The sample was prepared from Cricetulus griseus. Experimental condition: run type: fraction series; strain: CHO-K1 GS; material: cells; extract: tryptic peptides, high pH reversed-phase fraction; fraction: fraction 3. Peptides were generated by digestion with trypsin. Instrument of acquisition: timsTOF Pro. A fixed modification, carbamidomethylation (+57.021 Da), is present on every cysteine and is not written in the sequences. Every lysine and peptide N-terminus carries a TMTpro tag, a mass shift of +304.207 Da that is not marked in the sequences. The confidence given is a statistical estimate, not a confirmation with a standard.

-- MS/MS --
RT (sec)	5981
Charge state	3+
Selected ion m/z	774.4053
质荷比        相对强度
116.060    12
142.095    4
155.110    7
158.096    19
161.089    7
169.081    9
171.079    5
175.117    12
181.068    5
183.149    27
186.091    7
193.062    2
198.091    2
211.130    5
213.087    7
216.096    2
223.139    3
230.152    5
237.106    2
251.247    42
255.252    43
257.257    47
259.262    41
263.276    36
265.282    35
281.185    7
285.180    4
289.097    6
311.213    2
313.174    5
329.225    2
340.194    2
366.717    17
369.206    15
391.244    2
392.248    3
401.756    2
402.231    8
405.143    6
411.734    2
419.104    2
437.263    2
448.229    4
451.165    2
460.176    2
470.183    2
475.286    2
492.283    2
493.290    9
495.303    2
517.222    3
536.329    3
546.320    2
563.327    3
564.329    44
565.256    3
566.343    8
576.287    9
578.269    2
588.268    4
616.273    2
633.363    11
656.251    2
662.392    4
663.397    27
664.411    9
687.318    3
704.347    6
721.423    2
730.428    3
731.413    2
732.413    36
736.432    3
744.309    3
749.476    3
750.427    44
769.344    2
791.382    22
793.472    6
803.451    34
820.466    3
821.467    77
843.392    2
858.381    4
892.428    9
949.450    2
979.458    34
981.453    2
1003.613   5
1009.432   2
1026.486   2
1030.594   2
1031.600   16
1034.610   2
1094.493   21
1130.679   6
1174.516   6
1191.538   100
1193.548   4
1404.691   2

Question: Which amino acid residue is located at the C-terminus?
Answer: Arginine (R)

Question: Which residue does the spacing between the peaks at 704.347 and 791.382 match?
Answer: The observed gap, 87.035, agrees with the residue mass of serine (S), 87.032.

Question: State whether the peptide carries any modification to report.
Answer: No modifications to list.

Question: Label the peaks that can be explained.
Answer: 175.117 y1 | 448.229 y3 | 576.287 y5 | 704.347 y6 | 791.382 y7 | 892.428 y8 | 979.458 y9 | 1094.493 y10 | 1191.538 y11 | 392.248 b1 | 493.290 b2 | 564.329 b3 | 663.397 b4 | 750.427 b5 | 821.467 b6 | 1031.600 b8 | 1130.679 b9 | 687.318 y6-NH3 | 1174.516 y11-NH3 | 475.286 b2-H2O | 546.320 b3-H2O | 732.413 b5-H2O | 803.451 b6-H2O | 536.329 a3 | 793.472 a6 | 1003.613 a8 | 213.087 int PD | 216.096 int SQ | 289.097 int GAC

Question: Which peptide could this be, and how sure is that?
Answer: STAVSAPLVPDSTSQGACLR
Est. probability: 99%

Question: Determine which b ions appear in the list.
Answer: b1, b2, b3, b4, b5, b6, b8 and b9.

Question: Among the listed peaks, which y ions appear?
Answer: y1, y3, y5, y6, y7, y8, y9, y10 and y11.

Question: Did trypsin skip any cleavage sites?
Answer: No missed cleavages.

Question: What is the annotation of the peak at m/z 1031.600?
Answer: m/z 1031.600: b8, the first 8 residues (STAVSAPL), charge 1+.